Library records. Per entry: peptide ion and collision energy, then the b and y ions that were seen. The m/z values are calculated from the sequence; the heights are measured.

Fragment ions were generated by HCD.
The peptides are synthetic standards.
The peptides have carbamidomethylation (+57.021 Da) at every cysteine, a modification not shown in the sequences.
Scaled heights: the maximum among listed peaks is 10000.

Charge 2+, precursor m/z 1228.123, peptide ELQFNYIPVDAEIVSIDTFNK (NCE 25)
147.11 44 y1
243.13 67 b2
261.16 239 y2
371.19 1091 b3
408.22 170 y3
509.27 271 y4
518.26 443 b4
624.30 970 y5
632.30 662 b5
737.38 310 y6
774.40 188 y14^2
795.37 3237 b6
824.41 1665 y7
830.94 99 y15^2
908.45 3162 b7
923.48 716 y8
1036.57 361 y9
1043.03 55 y18^2
1104.57 73 b9
1107.06 114 y19^2
1165.61 211 y10
1219.60 238 b10
1236.65 341 y11
1351.67 475 y12
1419.68 103 b12
1450.74 164 y13
1532.76 157 b13
1547.80 10000 y14
1631.83 94 b14
1660.88 1235 y15
1823.94 310 y16
1937.99 169 y17

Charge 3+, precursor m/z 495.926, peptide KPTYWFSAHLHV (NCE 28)
118.09 7975 y1
226.15 1415 b2
253.15 2267 y4^2
255.15 3569 y2
288.67 935 y5^2
332.18 3071 y6^2
338.68 1275 b5^2
368.23 1794 y3
405.72 1574 y7^2
455.73 577 b7^2
498.76 896 y8^2
505.29 3306 y4
559.77 1278 b9^2
576.33 3311 y5
616.32 1242 b10^2
630.81 1590 y10^2
663.36 8084 y6
676.35 4929 b5
679.34 10000 y11^2
684.85 2258 b11^2
810.43 3021 y7
823.41 1485 b6
996.51 963 y8

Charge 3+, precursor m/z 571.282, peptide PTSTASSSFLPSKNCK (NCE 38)
147.11 2014 y1
199.11 1427 b2
286.14 494 b3
307.14 1470 y2
367.19 2013 y6^2
387.19 511 b4
421.19 2272 y3
458.22 719 b5
545.26 478 b6
549.28 1148 y4
632.29 356 b7
636.31 2203 y5
703.35 310 b14^2
733.37 10000 y6
757.37 454 y14^2
846.45 1177 y7
993.52 469 y8
1167.58 409 y10
1254.61 368 y11

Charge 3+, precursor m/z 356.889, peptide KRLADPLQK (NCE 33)
143.11 115 b2^2
147.11 5666 y1
199.65 603 b3^2
235.17 975 b4^2
243.16 5953 y4^2
275.17 5491 y2
285.20 1350 b2
292.68 5192 b5^2
300.67 152 y5^2
341.21 3330 b6^2
388.26 6586 y3
397.75 825 b7^2
398.29 622 b3
469.32 5376 b4
470.78 302 y8^2
485.31 10000 y4
584.35 9002 b5
600.34 387 y5
671.37 141 y6
681.40 1635 b6
794.49 969 b7

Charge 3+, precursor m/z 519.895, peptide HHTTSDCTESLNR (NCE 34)
175.12 2103 y1
275.13 4438 b2
282.63 651 b5^2
289.16 2041 y2
340.14 3884 b6^2
376.17 1107 b3
402.25 2168 y3
420.16 701 b7^2
489.28 10000 y4
618.32 6958 y5
679.28 3909 b6
719.37 5312 y6
839.31 1081 b7
879.40 839 y7

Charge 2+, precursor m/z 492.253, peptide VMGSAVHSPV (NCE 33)
118.09 88 y1
215.14 5640 y2
231.12 4966 b2
288.14 1021 b3
302.17 2058 y3
348.69 171 y7^2
375.17 201 b4
377.20 207 y8^2
433.71 359 b9^2
439.23 6035 y4
442.72 418 y9^2
446.21 703 b5
545.28 125 b6
609.34 968 y6
682.33 321 b7
696.37 1090 y7
753.39 10000 y8
769.37 325 b8
866.42 1522 b9
884.43 3306 y9

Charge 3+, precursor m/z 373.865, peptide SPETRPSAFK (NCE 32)
147.11 8472 y1
183.11 300 y3^2
185.09 2156 b2
275.16 386 y5^2
286.15 175 b5^2
294.18 2595 y2
314.13 222 b3
334.67 984 b6^2
353.21 367 y6^2
365.22 642 y3
403.73 5693 y7^2
452.25 725 y4
468.25 10000 y8^2
516.78 2637 y9^2
549.30 1804 y5
571.28 958 b5
668.34 816 b6
705.40 184 y6
755.37 188 b7
806.45 1246 y7
826.41 350 b8
935.49 1132 y8

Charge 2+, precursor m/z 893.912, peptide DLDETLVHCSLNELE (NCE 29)
148.06 4824 y1
229.12 4297 b2
261.14 8628 y2
344.15 3472 b3
390.19 543 y3
473.19 1301 b4
504.23 776 y4
574.24 1627 b5
585.76 905 b10^2
642.30 536 b11^2
687.32 1583 b6
699.32 2151 b12^2
763.84 10000 b13^2
779.86 3525 y13^2
786.39 1058 b7
923.45 1704 b8
1001.44 1467 y8
1083.48 1479 b9
1100.50 1138 y9
1170.51 2328 b10
1213.59 447 y10
1283.59 2773 b11
1314.64 586 y11
1397.64 1312 b12
1526.68 1306 b13

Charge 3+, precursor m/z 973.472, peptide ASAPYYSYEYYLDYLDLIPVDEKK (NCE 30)
147.11 453 y1
159.08 412 b2
275.21 422 y2
358.20 487 y6^2
404.25 477 y3
519.28 715 y4
618.35 320 y5
715.40 10000 y6
780.93 318 y13^2
828.48 1779 y7
941.57 1642 y8
943.99 369 y15^2
1056.59 2566 y9
1090.05 396 y17^2
1133.56 938 y18^2
1169.68 1125 y10
1215.09 907 y19^2
1296.63 767 y20^2
1332.74 836 y11
1345.15 950 y21^2
1358.56 511 b11
1447.77 997 y12
1560.85 487 y13

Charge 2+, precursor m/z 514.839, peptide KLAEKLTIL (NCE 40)
132.10 3180 y1
242.19 2456 b2
245.19 4235 y2
313.22 1353 b3
342.23 325 b6^2
346.23 353 y3
392.75 1126 b7^2
442.27 10000 b4
449.29 430 b8^2
570.36 4235 b5
587.41 1513 y5
683.45 2854 b6
716.46 477 y6
784.49 3431 b7
787.49 2015 y7
897.58 587 b8
900.58 334 y8

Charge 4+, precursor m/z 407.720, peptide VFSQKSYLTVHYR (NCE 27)
175.12 2102 y1
238.12 4734 y3^2
247.14 542 b2
287.66 703 y4^2
338.18 6367 y2
389.55 444 y9^3
394.72 2188 y6^2
461.25 9102 y11^3
475.24 9673 y3
476.26 2700 y7^2
510.27 10000 y12^3
519.77 4517 y8^2
574.31 5815 y4
583.82 6992 y9^2
647.85 646 y10^2
675.36 8545 y5
691.36 2520 y11^2
788.44 1798 y6
1038.54 1294 y8

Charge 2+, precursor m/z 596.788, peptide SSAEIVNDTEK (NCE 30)
147.11 585 y1
175.07 2355 b2
246.11 1301 b3
276.16 413 y2
353.17 186 y6^2
375.15 4387 b4
377.20 1155 y3
409.72 435 y7^2
488.24 1102 b5
492.23 1337 y4
509.76 261 y9^2
606.27 4897 y5
705.34 10000 y6
818.43 8486 y7
947.47 4490 y8
1018.51 3416 y9
1105.54 201 y10